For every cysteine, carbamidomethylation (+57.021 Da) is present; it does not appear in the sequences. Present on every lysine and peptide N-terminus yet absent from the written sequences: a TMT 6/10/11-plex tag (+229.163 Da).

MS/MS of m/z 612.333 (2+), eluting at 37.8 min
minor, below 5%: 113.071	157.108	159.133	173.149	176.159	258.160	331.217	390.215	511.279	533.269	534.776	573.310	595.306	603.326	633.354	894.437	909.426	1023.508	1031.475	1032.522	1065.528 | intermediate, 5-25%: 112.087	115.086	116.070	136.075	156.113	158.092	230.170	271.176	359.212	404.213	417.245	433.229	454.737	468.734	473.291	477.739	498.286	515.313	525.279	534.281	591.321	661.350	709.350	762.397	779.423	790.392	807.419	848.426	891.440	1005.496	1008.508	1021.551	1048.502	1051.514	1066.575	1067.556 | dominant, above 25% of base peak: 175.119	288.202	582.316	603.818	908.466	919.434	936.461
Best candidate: ERYEELR (99%)
Modifications: only the fixed ones
Molecular formula: C50[13C]4H87N14[15N]O17
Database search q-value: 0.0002
Source protein: Large ribosomal subunit protein uL16 (RpL10, O61231)
Location: 179-185
Organism: Drosophila melanogaster
Matched peaks:
mz,ion
603.818,parent-NH3++
288.202,y2
175.119,y1
936.461,b5
908.466,a5
919.434,b5-NH3
790.392,b4-NH3
468.734,b5++
807.419,b4
158.092,y1-NH3
230.170,intact tag
709.350,y5
661.350,b3-NH3
779.423,a4
417.245,y3
112.087,imm R-NH3
271.176,y2-NH3
498.286,b2-NH3
359.212,b1
848.426,y6-NH3
433.229,y6++
404.213,b4++
136.075,imm Y
515.313,b2
525.279,b6++
603.326,parent-H2O++
331.217,a1
157.108,y1-H2O
1032.522,b6-NH3

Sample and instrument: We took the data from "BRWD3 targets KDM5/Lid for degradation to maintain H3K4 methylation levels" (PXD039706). The material is from Drosophila melanogaster. Recorded for this sample: material: embryos; time: 18-24 h after egg laying; extract: anti-HA immunoprecipitation; mixed conditions: BRWD3-HA IP and Oregon-R control IP, 3 replicates each. Cleaved with trypsin. How were the spectra acquired? On Orbitrap Fusion, using HCD.